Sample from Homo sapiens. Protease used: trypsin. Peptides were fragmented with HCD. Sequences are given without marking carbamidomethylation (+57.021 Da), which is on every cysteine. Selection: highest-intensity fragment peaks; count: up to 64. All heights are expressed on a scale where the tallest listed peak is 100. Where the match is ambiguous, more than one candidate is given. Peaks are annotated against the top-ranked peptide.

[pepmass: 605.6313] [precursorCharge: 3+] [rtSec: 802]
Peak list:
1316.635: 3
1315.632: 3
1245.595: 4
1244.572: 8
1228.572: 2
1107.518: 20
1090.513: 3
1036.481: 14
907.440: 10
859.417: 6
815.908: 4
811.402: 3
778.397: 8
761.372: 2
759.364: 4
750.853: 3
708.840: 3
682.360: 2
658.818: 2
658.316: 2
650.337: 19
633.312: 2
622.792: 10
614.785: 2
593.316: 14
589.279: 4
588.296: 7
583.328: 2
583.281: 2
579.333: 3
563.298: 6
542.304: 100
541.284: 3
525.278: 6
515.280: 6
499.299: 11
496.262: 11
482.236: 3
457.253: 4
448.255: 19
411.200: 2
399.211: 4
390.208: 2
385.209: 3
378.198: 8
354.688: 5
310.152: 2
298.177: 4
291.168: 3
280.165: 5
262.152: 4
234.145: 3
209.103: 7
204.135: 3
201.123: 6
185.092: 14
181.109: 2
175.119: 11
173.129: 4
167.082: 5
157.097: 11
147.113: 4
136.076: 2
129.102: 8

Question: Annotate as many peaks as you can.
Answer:
175.119  y1 +R
262.152  y2 +S
399.211  y3 +H
496.262  y4 +P
593.316  y5 +P
650.337  y6 +G
778.397  y7 +Q
907.440  y8 +E
1036.481  y9 +E
1107.518  y10 +A
1244.572  y11 +H
622.792  y11²⁺
658.316  y12²⁺ +A
759.364  y14²⁺ +TT
815.908  y15²⁺ +L
859.417  y16²⁺ +S
185.092  b2 +PS
298.177  b3 +L
354.688  b7²⁺
390.208  b8²⁺ +A
583.281  b11²⁺ +EEQ
708.840  b14²⁺ +GPP
633.312  y6-NH3
761.372  y7-NH3
750.853  y14-NH3²⁺
167.082  b2-H2O
280.165  b3-H2O
157.097  a2
173.129  int(SL-CO)
181.109  int(AH-CO)
201.123  int(SL)
209.103  int(AH)
310.152  int(TAH)
411.200  int(TTAH)
658.818  y12²⁺ iso1

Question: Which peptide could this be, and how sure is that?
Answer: PSLTTAHAEEQGPPHSR
Probability correct: 99%
Other candidates: none found

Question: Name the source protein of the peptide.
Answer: Ras-related protein Rab-44 (RAB44, Q7Z6P3), residues 777 to 793.